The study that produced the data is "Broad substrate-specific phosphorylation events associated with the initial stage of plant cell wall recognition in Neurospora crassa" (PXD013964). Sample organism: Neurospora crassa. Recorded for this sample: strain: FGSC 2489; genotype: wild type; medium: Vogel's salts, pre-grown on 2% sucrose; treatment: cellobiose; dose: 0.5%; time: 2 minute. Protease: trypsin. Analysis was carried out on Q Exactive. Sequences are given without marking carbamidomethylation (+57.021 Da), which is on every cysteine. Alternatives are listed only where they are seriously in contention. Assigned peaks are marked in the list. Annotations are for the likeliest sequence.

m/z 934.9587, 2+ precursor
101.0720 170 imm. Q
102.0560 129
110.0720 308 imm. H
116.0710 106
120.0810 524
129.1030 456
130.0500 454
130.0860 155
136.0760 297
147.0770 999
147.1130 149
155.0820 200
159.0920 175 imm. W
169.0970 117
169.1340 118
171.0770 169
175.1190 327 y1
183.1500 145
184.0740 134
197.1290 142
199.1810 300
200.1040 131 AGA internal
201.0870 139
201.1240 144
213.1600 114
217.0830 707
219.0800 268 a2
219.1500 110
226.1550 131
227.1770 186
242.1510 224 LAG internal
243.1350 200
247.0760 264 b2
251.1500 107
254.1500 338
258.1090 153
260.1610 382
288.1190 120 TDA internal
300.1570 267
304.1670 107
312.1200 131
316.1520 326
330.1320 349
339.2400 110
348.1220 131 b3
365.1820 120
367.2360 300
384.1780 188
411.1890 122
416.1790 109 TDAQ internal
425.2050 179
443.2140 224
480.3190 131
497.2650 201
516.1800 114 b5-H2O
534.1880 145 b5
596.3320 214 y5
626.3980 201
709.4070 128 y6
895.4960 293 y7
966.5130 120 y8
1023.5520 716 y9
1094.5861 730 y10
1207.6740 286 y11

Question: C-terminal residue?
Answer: That is arginine (R).

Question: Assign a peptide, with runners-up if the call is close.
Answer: DMTDAQLAGAWLNGHIR, probability 99%

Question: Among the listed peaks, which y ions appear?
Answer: y1, y5, y6, y7, y8, y9, y10 and y11.

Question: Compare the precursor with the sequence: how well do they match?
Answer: The calculated m/z is 934.9572, so the error is +1.6 ppm.

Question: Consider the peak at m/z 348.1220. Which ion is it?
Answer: The peak at m/z 348.1220 is assigned to b3, which represents the first 3 residues (DMT), charge 1+.

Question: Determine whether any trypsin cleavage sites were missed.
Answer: None were missed.